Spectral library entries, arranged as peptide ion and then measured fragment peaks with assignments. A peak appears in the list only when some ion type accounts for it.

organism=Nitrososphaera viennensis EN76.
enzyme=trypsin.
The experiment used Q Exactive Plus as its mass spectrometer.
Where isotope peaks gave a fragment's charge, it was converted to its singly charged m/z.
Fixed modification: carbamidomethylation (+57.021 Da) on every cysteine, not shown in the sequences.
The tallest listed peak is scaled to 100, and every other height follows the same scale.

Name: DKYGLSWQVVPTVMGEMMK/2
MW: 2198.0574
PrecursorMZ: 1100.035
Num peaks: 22
244.129 6 b2
278.152 3 y2
318.111 4 int MGE
389.183 3 b3-H2O
407.193 8 b3
409.194 9 y3
464.216 3 b4
549.303 4 a5
577.299 9 b5
595.259 15 y5
615.280 10 int PTVMGE
664.330 5 b6
726.297 9 y6
1023.469 100 y9
1077.538 8 b9
1122.528 27 y10
1176.613 11 b10
1221.599 15 y11
1349.672 11 y12
1535.740 6 y13
1622.767 20 y14
2199.069 34 parent
How sure: 99%

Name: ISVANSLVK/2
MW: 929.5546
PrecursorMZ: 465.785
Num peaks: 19
72.081 19 Imm-V
86.097 100 Imm-L/I
129.103 4 y1-H2O
147.113 3 y1
159.113 3 int SV-CO
173.129 14 a2
183.113 2 b2-H2O
187.108 1 int SV
201.123 13 b2
246.181 2 y2
282.182 2 b3-H2O
359.266 1 y3
446.298 2 y4
457.278 1 a5
485.272 2 b5
560.338 4 y5
631.376 13 y6
730.445 14 y7
817.479 21 y8
How sure: 99%

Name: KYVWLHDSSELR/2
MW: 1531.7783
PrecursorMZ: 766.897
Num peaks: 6
288.203 54 y2
391.233 24 b3
843.393 100 y7
942.481 22 b7
956.478 55 y8
1241.631 28 y10
How sure: 99%

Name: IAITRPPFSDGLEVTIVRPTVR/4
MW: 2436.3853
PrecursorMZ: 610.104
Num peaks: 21
175.119 10 y1
185.129 28 b2
201.123 2 int VT
258.156 2 int TR
260.086 2 int SDG
371.240 7 int ITR
442.278 3 int AITR
472.289 4 y4
585.356 2 y10 2+
680.378 2 y18 3+
710.436 2 y6-NH3
714.059 10 y19 3+
771.443 5 y14 2+
924.557 3 y8-NH3
1023.638 2 y9-NH3
1040.657 10 y9
1155.616 2 b11
1339.808 17 y12
1883.033 16 y17
2253.269 100 y20
2324.314 86 y21
How sure: 98%